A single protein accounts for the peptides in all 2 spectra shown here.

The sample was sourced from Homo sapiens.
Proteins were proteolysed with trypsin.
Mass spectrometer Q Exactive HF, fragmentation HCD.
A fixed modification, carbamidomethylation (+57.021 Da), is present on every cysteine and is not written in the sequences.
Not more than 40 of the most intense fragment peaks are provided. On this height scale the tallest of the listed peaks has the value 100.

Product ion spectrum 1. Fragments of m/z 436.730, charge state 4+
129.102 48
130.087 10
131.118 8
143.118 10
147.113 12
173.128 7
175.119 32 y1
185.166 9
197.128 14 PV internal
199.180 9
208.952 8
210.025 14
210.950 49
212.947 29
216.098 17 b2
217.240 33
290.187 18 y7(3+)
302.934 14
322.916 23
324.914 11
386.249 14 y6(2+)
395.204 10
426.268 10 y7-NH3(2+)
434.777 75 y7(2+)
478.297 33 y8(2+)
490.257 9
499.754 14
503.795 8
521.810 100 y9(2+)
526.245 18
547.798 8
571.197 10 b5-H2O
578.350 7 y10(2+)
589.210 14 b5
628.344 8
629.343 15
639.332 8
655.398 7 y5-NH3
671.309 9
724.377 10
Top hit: SQEDEISSPVNKVRR
Estimated confidence: almost certain, 99%

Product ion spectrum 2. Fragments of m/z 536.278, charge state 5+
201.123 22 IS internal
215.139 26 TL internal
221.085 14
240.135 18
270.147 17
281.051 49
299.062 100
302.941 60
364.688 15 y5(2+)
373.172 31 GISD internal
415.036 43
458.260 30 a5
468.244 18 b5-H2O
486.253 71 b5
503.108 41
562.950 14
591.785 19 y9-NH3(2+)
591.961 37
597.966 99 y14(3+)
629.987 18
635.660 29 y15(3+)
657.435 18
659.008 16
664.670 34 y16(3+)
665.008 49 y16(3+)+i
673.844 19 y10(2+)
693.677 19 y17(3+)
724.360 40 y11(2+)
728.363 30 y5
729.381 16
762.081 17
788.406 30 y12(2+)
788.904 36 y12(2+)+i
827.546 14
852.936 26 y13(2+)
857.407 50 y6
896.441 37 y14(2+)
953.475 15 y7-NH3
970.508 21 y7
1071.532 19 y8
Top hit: IGISDISSLSEKTFQTLECQHKR
Estimated confidence: almost certain, 99%

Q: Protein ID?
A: Telomere-associated protein RIF1 (RIF1, Q5UIP0).